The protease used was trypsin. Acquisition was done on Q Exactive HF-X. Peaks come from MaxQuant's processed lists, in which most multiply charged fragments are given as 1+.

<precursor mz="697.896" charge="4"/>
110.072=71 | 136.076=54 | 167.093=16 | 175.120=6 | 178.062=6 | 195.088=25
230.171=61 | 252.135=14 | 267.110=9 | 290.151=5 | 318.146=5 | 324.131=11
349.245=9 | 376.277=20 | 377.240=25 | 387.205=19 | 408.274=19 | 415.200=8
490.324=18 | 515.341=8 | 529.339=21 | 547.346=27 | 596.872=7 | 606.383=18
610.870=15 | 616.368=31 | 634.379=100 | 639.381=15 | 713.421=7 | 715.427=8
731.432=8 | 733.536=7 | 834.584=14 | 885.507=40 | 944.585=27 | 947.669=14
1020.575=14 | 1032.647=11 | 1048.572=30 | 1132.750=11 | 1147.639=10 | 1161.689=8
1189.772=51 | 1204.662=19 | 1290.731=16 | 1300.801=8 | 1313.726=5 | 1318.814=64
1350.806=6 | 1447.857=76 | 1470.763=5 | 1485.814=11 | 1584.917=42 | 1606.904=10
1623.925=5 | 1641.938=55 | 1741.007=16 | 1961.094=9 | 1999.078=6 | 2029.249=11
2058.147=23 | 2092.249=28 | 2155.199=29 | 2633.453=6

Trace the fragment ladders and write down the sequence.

Precursor at m/z 697.896 and 4+, hence neutral mass 2787.555 Da.

The y series goes from the C-terminus, and its starting value is water plus a proton (19.018):
y1 376.277: +357.259 = K(+229.16)
y2 733.536: +357.259 = K(+229.16)
y3 834.584: +101.048 = T
y4 947.669: +113.085 = L/I
y6 1132.750: +185.081 = possibly A + N, or G + Q (order not shown)
y7 1189.772: +57.022 = G
y8 1318.814: +129.042 = E
y9 1447.857: +129.043 = E
y10 1584.917: +137.060 = H
y11 1641.938: +57.021 = G
y12 1741.007: +99.069 = V
y14 1961.094: +220.087 = possibly G + Y (order not shown)
y15 2058.147: +97.053 = P
y16 2155.199: +97.052 = P
MH+ - last y ion: 633.36 = residues not identified by this step

Reading from the N-terminal end, the b series starts at a proton (1.007):
b1 377.240: +376.233 = F with the terminal +229.16
b2 490.324: +113.084 = L/I
b3 547.346: +57.022 = G
b4 634.379: +87.033 = S
b5 731.432: +97.053 = P
b7 885.507: +154.075 = possibly G + P (order not shown)
b8 1048.572: +163.065 = Y
b9 1147.639: +99.067 = V
b10 1204.662: +57.023 = G
b12 1470.763: +266.101 = possibly E + H (order not shown)

Joining the ladders at b 885.507 and y 1961.094: 57.03 = G

That gives (tmt)-FLGSPPGYVGHEEG[gap 185.081]LTK(tmt)K(tmt); these steps do not settle the rest. Leu and Ile weigh the same, so both are written L.

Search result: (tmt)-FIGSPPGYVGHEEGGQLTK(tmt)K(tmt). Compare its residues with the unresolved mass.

GQ weighs 185.080, for the gap of 185.081.
Total: 2787.553 Da calculated, 2787.555 Da from the precursor.

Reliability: 0.99
Annotation: 376.277 is y1 | 733.536 is y2 | 834.584 is y3 | 947.669 is y4 | 1132.750 is y6 | 1189.772 is y7 | 1318.814 is y8 | 1447.857 is y9 | 1584.917 is y10 | 1641.938 is y11 | 1741.007 is y12 | 1961.094 is y14 | 2058.147 is y15 | 2155.199 is y16 | 377.240 is b1 | 490.324 is b2 | 547.346 is b3 | 634.379 is b4 | 731.432 is b5 | 885.507 is b7 | 1048.572 is b8 | 1147.639 is b9 | 1204.662 is b10 | 1470.763 is b12 | 1300.801 is y8-H2O | 715.427 is y9-H2O(2+) | 1623.925 is y11-H2O | 1020.575 is y15-H2O(2+) | 529.339 is b3-H2O | 616.368 is b4-H2O | 713.421 is b5-H2O | 349.245 is a1 | 606.383 is a4 | 167.093 is int. GH-CO | 195.088 is int. GH | 252.135 is int. PPG | 267.110 is int. HE | 318.146 is int. PGY | 324.131 is int. GHE | 415.200 is int. PPGY | 110.072 is H immonium | 136.076 is Y immonium | 230.171 is whole tag